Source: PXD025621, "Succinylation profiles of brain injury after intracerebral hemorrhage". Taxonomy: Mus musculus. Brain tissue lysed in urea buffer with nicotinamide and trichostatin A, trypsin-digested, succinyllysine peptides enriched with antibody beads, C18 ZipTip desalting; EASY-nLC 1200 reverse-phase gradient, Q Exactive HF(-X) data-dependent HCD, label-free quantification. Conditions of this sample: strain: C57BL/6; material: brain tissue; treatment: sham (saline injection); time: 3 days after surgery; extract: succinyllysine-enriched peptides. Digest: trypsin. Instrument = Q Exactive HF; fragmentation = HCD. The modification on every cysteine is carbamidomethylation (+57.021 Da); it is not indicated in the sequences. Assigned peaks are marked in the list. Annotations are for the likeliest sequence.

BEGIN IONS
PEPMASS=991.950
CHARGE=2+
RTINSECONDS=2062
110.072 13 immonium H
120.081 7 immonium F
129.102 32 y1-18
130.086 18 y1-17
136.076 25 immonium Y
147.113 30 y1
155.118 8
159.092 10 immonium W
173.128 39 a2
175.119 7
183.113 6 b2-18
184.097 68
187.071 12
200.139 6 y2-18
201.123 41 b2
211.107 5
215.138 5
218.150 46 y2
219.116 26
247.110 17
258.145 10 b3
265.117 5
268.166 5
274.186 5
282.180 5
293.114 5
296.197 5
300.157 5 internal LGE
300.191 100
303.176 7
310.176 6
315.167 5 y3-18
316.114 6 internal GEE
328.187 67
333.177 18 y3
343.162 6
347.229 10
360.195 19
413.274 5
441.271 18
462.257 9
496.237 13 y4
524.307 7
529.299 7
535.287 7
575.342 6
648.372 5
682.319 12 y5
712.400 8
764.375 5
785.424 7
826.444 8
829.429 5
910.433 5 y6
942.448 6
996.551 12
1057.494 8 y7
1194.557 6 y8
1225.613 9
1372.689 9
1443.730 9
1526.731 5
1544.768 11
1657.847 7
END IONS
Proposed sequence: SLGEESWHFK(+100.02)WYDAK, probability 99%
Monoisotopic mass: 1981.8846 Da
Share of listed intensity explained: 39%
Bond coverage: 10 of 14
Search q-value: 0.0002
Species: Mus musculus
Precursor neutral mass: 1981.885 Da
Residues whose order the peaks leave open: S1-L2, E4-W7